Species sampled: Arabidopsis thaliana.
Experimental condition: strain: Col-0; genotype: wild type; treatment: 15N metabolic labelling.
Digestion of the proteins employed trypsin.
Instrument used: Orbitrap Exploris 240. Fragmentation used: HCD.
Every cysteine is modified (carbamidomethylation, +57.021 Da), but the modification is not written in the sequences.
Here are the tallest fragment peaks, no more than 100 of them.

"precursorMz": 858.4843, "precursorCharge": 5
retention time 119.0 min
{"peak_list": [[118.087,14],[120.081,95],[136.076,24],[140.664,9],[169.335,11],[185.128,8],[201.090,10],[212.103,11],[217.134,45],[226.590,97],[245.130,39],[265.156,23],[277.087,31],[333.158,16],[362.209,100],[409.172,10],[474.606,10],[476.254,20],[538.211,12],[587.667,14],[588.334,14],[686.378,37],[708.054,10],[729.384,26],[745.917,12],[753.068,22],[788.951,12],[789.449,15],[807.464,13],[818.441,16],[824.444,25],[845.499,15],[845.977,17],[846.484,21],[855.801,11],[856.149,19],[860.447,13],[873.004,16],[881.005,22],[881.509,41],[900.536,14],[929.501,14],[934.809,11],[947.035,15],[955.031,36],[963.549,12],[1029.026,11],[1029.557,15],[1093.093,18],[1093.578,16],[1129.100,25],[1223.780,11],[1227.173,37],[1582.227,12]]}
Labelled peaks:
118.09 → y_1 +V
265.16 → y_2 +F
362.21 → y_3 +P
476.25 → y_4 +N
409.17 → b_4
538.21 → b_5 +E
788.95 → b_15^2
881.01 → b_17^2 +LA
587.67 → b_17^3
333.16 → int(FAN)
120.08 → imm. F
136.08 → imm. Y
789.45 → b_15^2 M+1
881.51 → b_17^2 M+1
Best hit: [Gln->pyro-Glu]-QPEAEGKIRGTLLLSLAFM[Oxidation]EALTIYGLVVALALLFANPFV
Match confidence: 60%
Alternative assignments: other [40%]